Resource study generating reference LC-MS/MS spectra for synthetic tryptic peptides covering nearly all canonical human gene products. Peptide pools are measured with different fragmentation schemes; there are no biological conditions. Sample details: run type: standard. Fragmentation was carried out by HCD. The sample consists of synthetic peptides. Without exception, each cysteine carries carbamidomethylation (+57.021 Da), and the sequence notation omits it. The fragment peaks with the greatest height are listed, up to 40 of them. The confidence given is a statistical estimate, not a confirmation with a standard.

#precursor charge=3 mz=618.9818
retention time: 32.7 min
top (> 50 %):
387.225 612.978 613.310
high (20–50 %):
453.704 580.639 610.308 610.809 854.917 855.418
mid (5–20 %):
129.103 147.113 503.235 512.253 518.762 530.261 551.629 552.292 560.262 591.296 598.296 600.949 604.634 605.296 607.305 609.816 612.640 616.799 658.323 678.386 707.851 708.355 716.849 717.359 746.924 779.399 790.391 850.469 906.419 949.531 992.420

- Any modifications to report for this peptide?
  No.

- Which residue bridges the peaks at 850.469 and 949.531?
  Gap: 99.062 | Match: valine (V) | Residue mass: 99.068

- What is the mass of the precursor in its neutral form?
  1853.924 Da [(m/z − 1.00728) × 3].

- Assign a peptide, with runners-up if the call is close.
  1. DSCHRIHVNLTVFEK (secure, 99%)

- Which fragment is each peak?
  {"y1-H2O": 129.103, "y1": 147.113, "b7^2+": 453.704, "b8^2+": 503.235, "y13^3+": 551.629, "b9^2+": 560.262, "y14^3+": 580.639, "prec-H2O^3+": 612.978, "prec-NH3^3+": 613.310, "b10^2+": 616.799, "b11-H2O^2+": 658.323, "y11^2+": 678.386, "b12-H2O^2+": 707.851, "b12-NH3^2+": 708.355, "b12^2+": 716.849, "y12^2+": 746.924, "b13^2+": 790.391, "y7": 850.469, "b14^2+": 854.917, "b14^2+ isotope": 855.418, "y8": 949.531}